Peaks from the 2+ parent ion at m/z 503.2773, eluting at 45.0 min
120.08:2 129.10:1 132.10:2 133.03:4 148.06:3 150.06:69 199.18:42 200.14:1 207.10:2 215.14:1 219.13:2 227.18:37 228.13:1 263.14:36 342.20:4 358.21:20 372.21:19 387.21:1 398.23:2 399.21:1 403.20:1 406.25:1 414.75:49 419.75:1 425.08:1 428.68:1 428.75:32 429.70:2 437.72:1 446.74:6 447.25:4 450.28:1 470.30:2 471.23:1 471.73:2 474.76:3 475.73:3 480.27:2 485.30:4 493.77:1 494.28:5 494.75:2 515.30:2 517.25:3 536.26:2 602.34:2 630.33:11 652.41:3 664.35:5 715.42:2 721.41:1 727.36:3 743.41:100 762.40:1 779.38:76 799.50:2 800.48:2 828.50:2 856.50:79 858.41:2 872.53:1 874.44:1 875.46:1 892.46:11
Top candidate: LLDKC[+57.0215]IIM (0.99)
Modifications: carbamidomethylation on C5; Molecular formula: C44H80N10O12S2; Theoretical neutral mass: 1004.5399 Da; Precursor error: +0.2 ppm; Explained intensity: 79%; Bonds covered: 7 of 7; Observed mass: 1004.540 Da
Fragment assignments: 150.06 is y1; 199.18 is a2; 227.18 is b2; 263.14 is y2; 342.20 is b3; 372.21 is b6++; 387.21 is int(C[+57.0215]II); 419.75 is b7-H2O++; 428.75 is b7++; 446.74 is y7++; 470.30 is b4; 515.30 is int(KC[+57.0215]II); 536.26 is y4; 602.34 is a5; 630.33 is b5; 664.35 is y5; 715.42 is a6; 743.41 is b6; 779.38 is y6; 828.50 is a7; 856.50 is b7; 892.46 is y7

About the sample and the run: Sample details: run type: standard. Precursor fragmentation: HCD. The sample consists of synthetic peptides.